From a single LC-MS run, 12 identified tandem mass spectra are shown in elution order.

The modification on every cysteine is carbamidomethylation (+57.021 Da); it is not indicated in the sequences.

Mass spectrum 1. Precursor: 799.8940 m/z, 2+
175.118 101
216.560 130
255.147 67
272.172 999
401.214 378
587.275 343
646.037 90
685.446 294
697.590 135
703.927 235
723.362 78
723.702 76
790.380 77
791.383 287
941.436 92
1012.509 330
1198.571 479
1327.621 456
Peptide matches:
  AVHGHRPAADADEPR, 0.90
Ion assignments:
  272.17 y2
  1198.57 b12
  1327.62 b13
  401.21 y3
  587.28 y5
  1012.51 b10
  791.38 precursor-NH3^2
  175.12 y1
  941.44 y9
  255.15 y2-NH3

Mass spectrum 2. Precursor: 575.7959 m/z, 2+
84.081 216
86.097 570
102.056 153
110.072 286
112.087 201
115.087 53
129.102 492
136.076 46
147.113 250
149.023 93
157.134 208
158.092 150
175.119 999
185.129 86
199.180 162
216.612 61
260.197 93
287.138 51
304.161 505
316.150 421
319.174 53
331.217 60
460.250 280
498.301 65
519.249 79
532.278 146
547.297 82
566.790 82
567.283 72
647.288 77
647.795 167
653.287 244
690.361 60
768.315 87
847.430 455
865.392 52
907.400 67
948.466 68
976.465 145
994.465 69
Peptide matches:
  ILRDYGEER, 0.99
Ion assignments:
  175.12 y1
  86.10 Imm-L/I
  304.16 y2
  847.43 b7
  653.29 y5
  112.09 Imm-R-NH3
  199.18 a2
  102.06 Imm-E
  158.09 y1-NH3
  976.47 b8
  768.32 y6
  566.79 precursor-H2O^2
  519.25 y8^2
  567.28 precursor-NH3^2
  907.40 y7-NH3
  498.30 b4
  287.14 y2-NH3
  136.08 Imm-Y

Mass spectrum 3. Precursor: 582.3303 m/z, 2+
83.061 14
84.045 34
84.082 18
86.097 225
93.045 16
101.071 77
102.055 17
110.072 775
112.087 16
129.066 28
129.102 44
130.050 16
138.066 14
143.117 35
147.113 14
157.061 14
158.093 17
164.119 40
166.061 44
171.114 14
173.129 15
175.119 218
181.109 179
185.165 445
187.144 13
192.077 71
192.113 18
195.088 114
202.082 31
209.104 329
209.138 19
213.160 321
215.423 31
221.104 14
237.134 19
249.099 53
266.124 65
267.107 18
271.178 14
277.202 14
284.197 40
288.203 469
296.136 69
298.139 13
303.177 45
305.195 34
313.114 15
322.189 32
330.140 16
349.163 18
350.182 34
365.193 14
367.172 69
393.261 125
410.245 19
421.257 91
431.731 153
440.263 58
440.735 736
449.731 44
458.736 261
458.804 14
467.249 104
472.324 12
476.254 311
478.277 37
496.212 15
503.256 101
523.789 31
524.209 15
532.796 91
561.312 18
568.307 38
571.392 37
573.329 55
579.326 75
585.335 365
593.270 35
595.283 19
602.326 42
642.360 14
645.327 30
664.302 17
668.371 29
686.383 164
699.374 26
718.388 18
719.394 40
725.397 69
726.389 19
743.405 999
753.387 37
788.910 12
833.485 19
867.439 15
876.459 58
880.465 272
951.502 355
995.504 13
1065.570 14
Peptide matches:
  VIAHGTPAEIR, 0.99
Ion assignments:
  743.41 y7
  110.07 Imm-H
  440.74 y8^2
  288.20 y2
  185.17 a2
  585.34 y5
  951.50 y9
  209.10 AH internal
  213.16 b2
  476.25 y9^2
  880.47 y8
  86.10 Imm-L/I
  175.12 y1
  181.11 AH-CO internal
  686.38 y6
  431.73 y8-H2O^2
  393.26 a4
  195.09 HG internal
  467.25 y9-H2O^2
  532.80 y10^2
  421.26 b4
  579.33 b6
  296.14 HGT internal
  367.17 AHGT internal
  725.40 y7-H2O
  266.12 AHG internal
  876.46 b9
  573.33 precursor-H2O^2
  284.20 b3
  568.31 y5-NH3
  478.28 b5
  84.05 Imm-E-H2O
  322.19 IAH internal
  523.79 y10-H2O^2
  668.37 y6-H2O
  561.31 b6-H2O
  158.09 y1-NH3
  102.06 Imm-E
  112.09 Imm-R-NH3
  271.18 y2-NH3
  298.14 PAE internal

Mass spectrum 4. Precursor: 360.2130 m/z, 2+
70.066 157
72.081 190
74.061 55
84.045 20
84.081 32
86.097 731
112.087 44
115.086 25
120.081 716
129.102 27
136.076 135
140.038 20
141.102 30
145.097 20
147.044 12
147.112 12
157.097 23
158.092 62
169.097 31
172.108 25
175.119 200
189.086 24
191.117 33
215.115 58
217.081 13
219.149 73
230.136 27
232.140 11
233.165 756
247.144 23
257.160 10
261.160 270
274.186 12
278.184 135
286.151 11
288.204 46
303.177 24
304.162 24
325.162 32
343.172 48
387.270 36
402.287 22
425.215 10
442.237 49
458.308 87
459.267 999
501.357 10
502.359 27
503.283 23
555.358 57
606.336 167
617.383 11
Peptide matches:
  LFVGAGR, 0.99
Ion assignments:
  459.27 y5
  233.17 a2
  86.10 Imm-L/I
  120.08 Imm-F
  261.16 b2
  175.12 y1
  72.08 Imm-V
  606.34 y6
  219.15 FV-CO internal
  158.09 y1-NH3
  215.12 y2-NH3
  442.24 y5-NH3
  343.17 y4-NH3
  112.09 Imm-R-NH3
  129.10 VG-CO internal
  230.14 y5^2
  303.18 y3
  157.10 VG internal
  247.14 FV internal
  232.14 y2
  286.15 y3-NH3

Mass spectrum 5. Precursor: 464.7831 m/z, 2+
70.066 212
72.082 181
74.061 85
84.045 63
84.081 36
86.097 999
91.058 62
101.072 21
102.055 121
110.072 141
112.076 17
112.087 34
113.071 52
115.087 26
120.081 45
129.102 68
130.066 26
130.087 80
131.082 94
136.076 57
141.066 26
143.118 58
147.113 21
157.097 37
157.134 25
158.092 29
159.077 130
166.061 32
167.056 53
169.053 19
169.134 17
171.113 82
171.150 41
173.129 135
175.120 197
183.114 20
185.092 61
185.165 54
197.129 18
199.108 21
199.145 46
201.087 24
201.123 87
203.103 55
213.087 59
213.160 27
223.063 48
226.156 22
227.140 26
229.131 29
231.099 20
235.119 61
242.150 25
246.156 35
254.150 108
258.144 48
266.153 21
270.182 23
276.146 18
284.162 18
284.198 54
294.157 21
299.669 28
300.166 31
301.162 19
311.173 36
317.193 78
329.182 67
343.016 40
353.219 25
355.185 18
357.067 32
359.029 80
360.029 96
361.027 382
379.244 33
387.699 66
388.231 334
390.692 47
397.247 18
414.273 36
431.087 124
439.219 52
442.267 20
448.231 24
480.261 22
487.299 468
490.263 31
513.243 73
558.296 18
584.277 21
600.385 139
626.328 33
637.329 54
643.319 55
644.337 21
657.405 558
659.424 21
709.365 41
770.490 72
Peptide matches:
  ASLGLVAAAR, 0.99
Ion assignments:
  86.10 Imm-L/I
  657.41 y7
  487.30 y5
  388.23 y4
  175.12 y1
  72.08 Imm-V
  600.39 y6
  173.13 SL-CO internal
  159.08 b2
  254.15 b3-H2O
  131.08 a2
  201.12 SL internal
  171.11 LG internal
  317.19 y3
  770.49 y8
  329.18 b4
  143.12 LG-CO internal
  185.17 LV-CO internal
  284.20 LGL internal
  258.14 SLG internal
  311.17 b4-H2O
  414.27 a5
  246.16 y2
  112.09 Imm-R-NH3
  300.17 y3-NH3
  158.09 y1-NH3
  229.13 y2-NH3
  213.16 LV internal
  141.07 b2-H2O
  242.15 VAA internal
  270.18 GLV internal
  183.11 SL-H2O internal
  442.27 b5

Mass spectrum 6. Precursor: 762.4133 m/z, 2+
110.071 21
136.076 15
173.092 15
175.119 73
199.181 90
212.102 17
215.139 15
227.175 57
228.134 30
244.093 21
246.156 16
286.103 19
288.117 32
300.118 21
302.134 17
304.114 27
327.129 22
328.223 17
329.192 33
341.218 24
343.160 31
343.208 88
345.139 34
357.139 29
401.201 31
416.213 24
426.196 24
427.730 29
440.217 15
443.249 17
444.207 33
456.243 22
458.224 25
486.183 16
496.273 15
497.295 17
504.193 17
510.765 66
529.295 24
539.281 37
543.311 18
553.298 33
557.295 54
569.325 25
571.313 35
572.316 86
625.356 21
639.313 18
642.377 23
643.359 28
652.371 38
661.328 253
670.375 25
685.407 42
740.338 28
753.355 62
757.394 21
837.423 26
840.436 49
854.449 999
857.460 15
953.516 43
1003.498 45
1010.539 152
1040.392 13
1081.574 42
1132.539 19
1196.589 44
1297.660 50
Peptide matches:
  LLTDAGVPNAPAQTR, 0.99
Ion assignments:
  854.45 y8
  1010.54 y10
  199.18 a2
  572.32 y5
  175.12 y1
  227.18 b2
  1297.66 y13
  1196.59 y12
  953.52 y9
  1081.57 y11
  652.37 b7-H2O
  571.31 b6
  345.14 TDAG internal
  553.30 b6-H2O
  288.12 TDA internal
  343.16 DAGV internal
  401.20 LTDA internal
  228.13 AGV internal
  427.73 y8^2
  643.36 y6
  837.42 y8-NH3
  670.38 b7
  757.39 y7
  244.09 DAG internal
  543.31 a6
  443.25 b4
  328.22 b3
  212.10 PN internal
  496.27 b5-H2O
  215.14 LT internal

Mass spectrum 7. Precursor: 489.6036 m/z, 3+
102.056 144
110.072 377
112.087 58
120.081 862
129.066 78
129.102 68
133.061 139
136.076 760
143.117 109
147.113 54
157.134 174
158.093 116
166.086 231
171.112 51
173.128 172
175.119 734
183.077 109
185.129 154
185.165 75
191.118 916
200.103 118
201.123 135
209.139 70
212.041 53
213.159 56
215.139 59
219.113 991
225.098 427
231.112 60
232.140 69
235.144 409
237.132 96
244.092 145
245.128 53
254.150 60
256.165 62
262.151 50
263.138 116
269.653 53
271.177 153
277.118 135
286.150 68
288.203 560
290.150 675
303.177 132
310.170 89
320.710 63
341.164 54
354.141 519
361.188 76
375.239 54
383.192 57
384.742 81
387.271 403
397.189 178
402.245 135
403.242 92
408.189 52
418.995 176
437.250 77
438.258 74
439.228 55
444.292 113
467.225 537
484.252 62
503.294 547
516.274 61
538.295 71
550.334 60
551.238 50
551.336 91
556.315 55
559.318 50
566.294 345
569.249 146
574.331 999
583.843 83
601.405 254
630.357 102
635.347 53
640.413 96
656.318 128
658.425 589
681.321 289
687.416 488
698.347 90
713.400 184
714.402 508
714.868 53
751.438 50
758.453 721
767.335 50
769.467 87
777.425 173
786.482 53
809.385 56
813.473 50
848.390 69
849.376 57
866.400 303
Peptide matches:
  SHELVDQGLTVLR, 0.99
Ion assignments:
  175.12 y1
  658.43 y6
  288.20 y2
  467.23 b4
  354.14 b3
  225.10 b2
  387.27 y3
  110.07 Imm-H
  566.29 b5
  866.40 b8
  681.32 b6
  601.41 y5
  271.18 y2-NH3
  102.06 Imm-E
  158.09 y1-NH3
  640.41 y6-H2O
  384.74 y7-H2O^2
  538.30 a5
  848.39 b8-H2O
  320.71 y6-H2O^2
  112.09 Imm-R-NH3
  849.38 b8-NH3
  809.39 b7
  439.23 a4
  341.16 b6^2
  786.48 y7
Probably co-isolated: AFALATVAGR (2+, m/z 488.78): b2 219.11, y2 232.14, b3 290.15, y3 303.18, y4 402.25, y5 503.29, y6 574.33, y7 687.42, y8 758.45

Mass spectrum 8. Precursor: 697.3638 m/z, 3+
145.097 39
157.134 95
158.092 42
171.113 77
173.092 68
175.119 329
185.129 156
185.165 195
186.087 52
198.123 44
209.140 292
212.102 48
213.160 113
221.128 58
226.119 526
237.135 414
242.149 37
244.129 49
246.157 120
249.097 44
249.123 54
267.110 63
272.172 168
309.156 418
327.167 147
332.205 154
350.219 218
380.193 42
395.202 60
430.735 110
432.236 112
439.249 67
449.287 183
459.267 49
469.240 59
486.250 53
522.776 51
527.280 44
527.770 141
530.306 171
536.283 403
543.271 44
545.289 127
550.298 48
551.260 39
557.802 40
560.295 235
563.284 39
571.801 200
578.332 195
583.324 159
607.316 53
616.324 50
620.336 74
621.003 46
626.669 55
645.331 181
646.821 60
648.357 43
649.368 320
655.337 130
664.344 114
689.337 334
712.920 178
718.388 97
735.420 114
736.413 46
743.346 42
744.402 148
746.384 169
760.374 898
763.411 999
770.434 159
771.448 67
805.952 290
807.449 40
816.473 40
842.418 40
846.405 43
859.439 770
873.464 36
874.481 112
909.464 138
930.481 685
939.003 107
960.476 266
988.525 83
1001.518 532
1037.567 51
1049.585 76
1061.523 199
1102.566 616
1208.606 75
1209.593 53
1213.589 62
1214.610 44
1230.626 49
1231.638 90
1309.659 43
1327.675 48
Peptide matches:
  HVIVEANPQTAAVAEQWAR, 0.99
Ion assignments:
  763.41 b7
  760.37 y6
  859.44 y7
  930.48 y8
  1102.57 y10
  1001.52 y9
  226.12 PQ internal
  309.16 PQT-H2O internal
  237.14 b2
  536.28 b10-H2O^2
  689.34 y5
  175.12 y1
  649.37 b6
  209.14 a2
  560.30 y4
  350.22 b3
  571.80 b11-H2O^2
  185.17 VI-CO internal
  578.33 b5
  449.29 b4
  746.38 b7-NH3
  332.21 b3-H2O
  327.17 PQT internal
  655.34 y12-H2O^2
  545.29 b10^2
  246.16 y2
  735.42 a7
  664.34 y12^2
  213.16 VI internal
  432.24 y3
  430.74 b8^2
  1231.64 b12
  988.53 b9
  171.11 AV internal
  173.09 TA internal
  1213.59 y11-NH3
  469.24 PQTAA internal
  486.25 b9-NH3^2
  607.32 b12-H2O^2
  186.09 AN internal
  616.32 b12^2
  1230.63 y11
  244.13 TAA internal
  212.10 NP internal
  1327.68 y12
  1214.61 b12-NH3
  543.27 y4-NH3
  198.12 PQ-CO internal
  1309.66 y12-H2O
  743.35 y6-NH3
  158.09 y1-NH3
  842.42 y7-NH3
  145.10 TA-CO internal
  242.15 AAV internal

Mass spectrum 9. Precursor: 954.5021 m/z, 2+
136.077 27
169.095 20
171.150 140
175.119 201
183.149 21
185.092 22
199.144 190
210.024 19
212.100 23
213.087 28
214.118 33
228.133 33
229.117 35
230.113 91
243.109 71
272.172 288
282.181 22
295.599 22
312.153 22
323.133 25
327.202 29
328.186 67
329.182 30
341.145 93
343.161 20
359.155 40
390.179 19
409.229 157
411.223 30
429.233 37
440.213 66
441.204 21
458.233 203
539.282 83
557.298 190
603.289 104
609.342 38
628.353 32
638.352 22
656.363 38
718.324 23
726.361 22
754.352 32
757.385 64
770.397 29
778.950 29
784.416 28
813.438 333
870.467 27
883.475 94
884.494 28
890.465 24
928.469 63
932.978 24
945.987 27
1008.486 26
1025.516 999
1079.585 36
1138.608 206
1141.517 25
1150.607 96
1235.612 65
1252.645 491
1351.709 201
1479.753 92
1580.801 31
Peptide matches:
  VVETQVNLPDGFTVHPR, 0.99
Ion assignments:
  1025.52 y9
  1252.65 y11
  813.44 y7
  272.17 y2
  1138.61 y10
  1351.71 y12
  175.12 y1
  557.30 b5
  199.14 b2
  409.23 y3
  171.15 a2
  883.48 b8
  341.15 ETQ-H2O internal
  1479.75 y13
  230.11 TQ internal
  539.28 b5-H2O
  328.19 b3
  440.21 NLPD internal
  1235.61 y11-NH3
  928.47 y8
  359.16 ETQ internal
  609.34 y5
  656.36 b6
  429.23 b4
  229.12 VE internal
  214.12 VN internal
  228.13 QV internal
  1580.80 y14
  329.18 TQV internal
  411.22 b4-H2O
  770.40 b7
  327.20 VNL internal
  213.09 PD internal
  945.99 precursor-NH3^2
  1008.49 y9-NH3
  212.10 TQ-H2O internal
  185.09 PD-CO internal
  638.35 b6-H2O

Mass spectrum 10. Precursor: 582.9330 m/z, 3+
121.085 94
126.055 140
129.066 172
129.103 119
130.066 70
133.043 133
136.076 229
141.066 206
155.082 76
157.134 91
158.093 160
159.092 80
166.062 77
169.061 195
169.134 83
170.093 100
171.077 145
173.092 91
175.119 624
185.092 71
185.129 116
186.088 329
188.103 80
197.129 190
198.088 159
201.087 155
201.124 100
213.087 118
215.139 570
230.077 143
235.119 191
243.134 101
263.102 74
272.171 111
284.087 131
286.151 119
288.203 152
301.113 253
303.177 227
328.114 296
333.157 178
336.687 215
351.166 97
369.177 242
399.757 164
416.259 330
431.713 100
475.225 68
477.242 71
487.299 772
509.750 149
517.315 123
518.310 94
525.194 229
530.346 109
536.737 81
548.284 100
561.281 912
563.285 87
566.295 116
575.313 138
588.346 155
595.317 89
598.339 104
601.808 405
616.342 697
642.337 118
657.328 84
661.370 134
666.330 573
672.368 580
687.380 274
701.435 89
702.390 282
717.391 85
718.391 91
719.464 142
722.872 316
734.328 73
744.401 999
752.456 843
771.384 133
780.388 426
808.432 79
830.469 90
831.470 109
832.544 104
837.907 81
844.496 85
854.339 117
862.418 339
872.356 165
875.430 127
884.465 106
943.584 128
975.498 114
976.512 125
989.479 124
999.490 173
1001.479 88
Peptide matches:
  FGQYFDGGMGAEALQR, 0.99
Ion assignments:
  744.40 y7
  487.30 y4
  616.34 y5
  175.12 y1
  416.26 y3
  687.38 y6
  136.08 Imm-Y
  303.18 y2
  333.16 b3
  872.36 b8
  158.09 y1-NH3
  230.08 DGG internal
  875.43 y8
  989.48 y10
  286.15 y2-NH3
  854.34 b8-H2O
Probably co-isolated: VFKGGVEPVEIASALAR (3+, m/z 581.67): b6 588.35, y7 701.44, b7 717.39, y8 830.47

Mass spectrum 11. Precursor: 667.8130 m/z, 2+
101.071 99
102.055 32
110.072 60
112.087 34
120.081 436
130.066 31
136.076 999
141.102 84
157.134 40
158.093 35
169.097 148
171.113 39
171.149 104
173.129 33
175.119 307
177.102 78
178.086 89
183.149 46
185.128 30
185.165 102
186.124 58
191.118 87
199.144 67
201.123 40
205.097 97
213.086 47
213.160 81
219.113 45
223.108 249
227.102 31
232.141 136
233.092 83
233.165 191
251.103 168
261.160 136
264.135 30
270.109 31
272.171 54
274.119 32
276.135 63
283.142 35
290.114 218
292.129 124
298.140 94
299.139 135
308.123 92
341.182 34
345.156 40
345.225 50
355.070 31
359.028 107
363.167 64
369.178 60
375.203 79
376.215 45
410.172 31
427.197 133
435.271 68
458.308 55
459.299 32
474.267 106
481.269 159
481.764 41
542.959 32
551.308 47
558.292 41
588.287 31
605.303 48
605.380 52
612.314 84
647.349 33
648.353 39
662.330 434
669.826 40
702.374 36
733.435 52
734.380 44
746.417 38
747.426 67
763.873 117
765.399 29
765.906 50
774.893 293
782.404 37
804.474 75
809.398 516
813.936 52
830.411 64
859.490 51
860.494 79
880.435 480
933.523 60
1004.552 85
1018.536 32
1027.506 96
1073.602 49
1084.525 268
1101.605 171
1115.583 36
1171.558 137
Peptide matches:
  YSGFAFGMGLER, 0.99
Ion assignments:
  136.08 Imm-Y
  809.40 y7
  880.44 y8
  120.08 Imm-F
  662.33 y6
  175.12 y1
  1084.53 y10
  223.11 a2
  290.11 b3-H2O
  251.10 b2
  1171.56 y11
  292.13 SGF internal
  474.27 y4
  205.10 GF internal
  1027.51 y9
  308.12 b3
  191.12 FA-CO internal
  233.09 b2-H2O
  177.10 GF-CO internal
  363.17 SGFA internal
  276.14 GFA internal
  605.30 y5
  219.11 FA internal
  171.11 GL internal
  158.09 y1-NH3
  112.09 Imm-R-NH3
  274.12 SGF-H2O internal
  102.06 Imm-E
  588.29 y5-NH3
Probably co-isolated: VVTEAGAATVPAEAQFIIGR (3+, m/z 667.36): b2 199.14, y2 232.14, y3 345.23, y4 458.31, y5 605.38, y6 733.44, y7 804.47, y9 1004.55, y10 1101.61

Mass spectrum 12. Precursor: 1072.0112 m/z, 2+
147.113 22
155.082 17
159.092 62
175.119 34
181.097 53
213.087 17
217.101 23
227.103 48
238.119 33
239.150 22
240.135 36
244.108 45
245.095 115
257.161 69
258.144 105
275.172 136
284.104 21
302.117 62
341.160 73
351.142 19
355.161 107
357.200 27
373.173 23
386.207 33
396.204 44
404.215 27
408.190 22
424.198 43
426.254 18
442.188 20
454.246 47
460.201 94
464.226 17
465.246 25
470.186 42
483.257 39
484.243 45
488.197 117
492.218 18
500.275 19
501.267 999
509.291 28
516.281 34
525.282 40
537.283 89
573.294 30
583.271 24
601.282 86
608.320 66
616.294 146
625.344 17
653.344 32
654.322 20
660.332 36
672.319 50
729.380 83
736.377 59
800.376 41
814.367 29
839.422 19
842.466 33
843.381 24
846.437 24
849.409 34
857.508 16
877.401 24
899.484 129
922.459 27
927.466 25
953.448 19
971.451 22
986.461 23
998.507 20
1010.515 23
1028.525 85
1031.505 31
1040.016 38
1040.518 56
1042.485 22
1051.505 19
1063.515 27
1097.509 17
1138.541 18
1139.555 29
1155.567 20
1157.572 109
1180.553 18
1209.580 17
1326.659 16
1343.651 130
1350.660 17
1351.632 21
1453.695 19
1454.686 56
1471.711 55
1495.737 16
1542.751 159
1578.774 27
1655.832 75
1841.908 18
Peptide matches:
  M[Oxidation]PGWLAQWEEGLLDPEQK, 0.99
Ion assignments:
  501.27 y4
  1542.75 y13
  616.29 y5
  275.17 y2
  1343.65 y11
  899.48 y8
  488.20 b4
  245.10 b2
  1157.57 y10
  355.16 PEQ internal
  258.14 y2-NH3
  460.20 a4
  537.28 b5-CH4SO
  601.28 b5
  1028.53 y9
  729.38 y6
  1655.83 y14
  341.16 PGW internal
  257.16 y2-H2O
  608.32 b6-CH4SO
  159.09 Imm-W
  302.12 b3
  736.38 b7-CH4SO
  1454.69 y12-NH3
  1040.52 precursor-CH4SO^2 13C
  1471.71 y12
  181.10 b2-CH4SO
  672.32 b6
  227.10 PE internal
  454.25 PGWL internal
  484.24 y4-NH3
  244.11 GW internal
  424.20 b4-CH4SO
  470.19 b4-H2O
  800.38 b7
  525.28 PGWLA internal
  483.26 y4-H2O
  1040.02 precursor-CH4SO^2
  238.12 b3-CH4SO
  386.21 y3-H2O
  842.47 y7
  653.34 PGWLAQ internal
  1139.56 y10-H2O
  922.46 b8-CH4SO
  404.22 y3
  583.27 b5-H2O
  986.46 b8
  1010.52 y9-H2O
  217.10 a2
  147.11 y1
  284.10 b3-H2O
  998.51 y17^2
  1051.51 b9-CH4SO
  1453.70 y12-H2O
  1841.91 y15
  1180.55 b10-CH4SO
  155.08 PG internal
  1350.66 b12-CH4SO
  213.09 DP internal

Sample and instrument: Species: Frankia alni ACN14a. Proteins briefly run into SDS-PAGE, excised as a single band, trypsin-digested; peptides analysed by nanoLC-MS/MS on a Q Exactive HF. The sample: strain: ACN14a. Cleaved with trypsin.